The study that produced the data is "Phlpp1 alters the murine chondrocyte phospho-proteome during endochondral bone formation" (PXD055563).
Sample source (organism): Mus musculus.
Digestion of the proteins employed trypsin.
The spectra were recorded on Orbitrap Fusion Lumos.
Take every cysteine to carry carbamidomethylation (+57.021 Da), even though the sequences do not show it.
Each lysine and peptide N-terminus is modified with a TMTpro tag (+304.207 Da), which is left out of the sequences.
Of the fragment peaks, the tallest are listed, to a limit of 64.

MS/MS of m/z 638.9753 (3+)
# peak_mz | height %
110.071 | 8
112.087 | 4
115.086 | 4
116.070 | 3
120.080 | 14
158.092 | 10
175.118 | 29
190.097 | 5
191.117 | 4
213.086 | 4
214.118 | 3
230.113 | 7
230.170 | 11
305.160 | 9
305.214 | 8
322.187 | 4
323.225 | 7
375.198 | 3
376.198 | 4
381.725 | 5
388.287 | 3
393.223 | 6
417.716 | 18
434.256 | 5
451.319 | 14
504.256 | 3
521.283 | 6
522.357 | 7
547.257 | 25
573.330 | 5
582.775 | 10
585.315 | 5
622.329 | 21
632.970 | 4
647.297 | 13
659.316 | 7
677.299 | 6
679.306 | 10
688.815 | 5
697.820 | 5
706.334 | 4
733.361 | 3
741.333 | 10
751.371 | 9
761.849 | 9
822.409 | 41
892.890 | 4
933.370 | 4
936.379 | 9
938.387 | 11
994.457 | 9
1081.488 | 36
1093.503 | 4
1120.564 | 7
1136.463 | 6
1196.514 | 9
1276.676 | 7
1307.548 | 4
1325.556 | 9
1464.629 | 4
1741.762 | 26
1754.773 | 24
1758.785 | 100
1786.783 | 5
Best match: EREDSGDAETQAFR
How sure: secure
Molecular formula: C72[13C]7H124N22[15N]2O31 | Monoisotopic mass: 1913.9040 Da | Explained intensity: 54% | Bond coverage: 12 of 13 | Order not shown by the fragments: G6-D7
Assigned peaks: y1 at 175.118, y2 at 322.187, y3 at 393.223, y4 at 521.283, y5 at 622.329, y6 at 751.371, y7 at 822.409, y9 at 994.457, y10 at 1081.488, y11 at 1196.514, y12 at 1325.556, y13^2 at 741.333, b1 at 434.256, b4^2 at 417.716, b7 at 1093.503, b7^2 at 547.257, b8^2 at 582.775, b9^2 at 647.297, b10^2 at 697.820, b11^2 at 761.849, y1-NH3 at 158.092, y2-NH3 at 305.160, y3-NH3 at 376.198, y4-NH3 at 504.256, y6-H2O at 733.361, y12-H2O at 1307.548, y13-NH3 at 1464.629, b2-NH3 at 573.330, b10-H2O^2 at 688.815, parent-H2O^3 at 632.970, int(TQ) at 230.113, imm. R-NH3 at 112.087, imm. F at 120.080, cleaved tag at 305.214